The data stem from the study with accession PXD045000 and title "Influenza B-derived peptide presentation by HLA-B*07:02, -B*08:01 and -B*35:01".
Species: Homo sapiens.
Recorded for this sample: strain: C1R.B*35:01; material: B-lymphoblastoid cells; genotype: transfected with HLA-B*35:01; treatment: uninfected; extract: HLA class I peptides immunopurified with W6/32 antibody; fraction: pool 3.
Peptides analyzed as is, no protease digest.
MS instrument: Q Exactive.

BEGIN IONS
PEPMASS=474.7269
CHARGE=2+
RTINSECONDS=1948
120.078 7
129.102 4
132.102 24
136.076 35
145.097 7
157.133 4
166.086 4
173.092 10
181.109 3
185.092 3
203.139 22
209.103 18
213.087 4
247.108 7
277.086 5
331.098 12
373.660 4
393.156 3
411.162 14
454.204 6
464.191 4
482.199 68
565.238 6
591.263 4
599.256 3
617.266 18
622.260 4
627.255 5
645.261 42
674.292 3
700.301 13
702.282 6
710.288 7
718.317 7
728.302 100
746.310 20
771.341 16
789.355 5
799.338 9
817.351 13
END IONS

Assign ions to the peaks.
y1 132.102 | y2 203.139 | b2 209.103 | b4 411.162 | b5 482.199 | b6 645.261 | b7 746.310 | b7++ 373.660 | b8 817.351 | b4-H2O 393.156 | b5-H2O 464.191 | b6-H2O 627.255 | b7-H2O 728.302 | b8-H2O 799.338 | a2 181.109 | a5 454.204 | a6 617.266 | a7 718.317 | a8 789.355 | int(TA-CO) 145.097 | int(TA) 173.092 | Imm-Y 136.076

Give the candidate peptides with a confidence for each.
HASDAYTAL - almost certain

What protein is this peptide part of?
DNA polymerase epsilon catalytic subunit A (POLE, Q07864), residues 182 to 190.

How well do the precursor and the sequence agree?
Error in ppm: +4.6 (calculated m/z 474.7247).

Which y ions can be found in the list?
y1 and y2.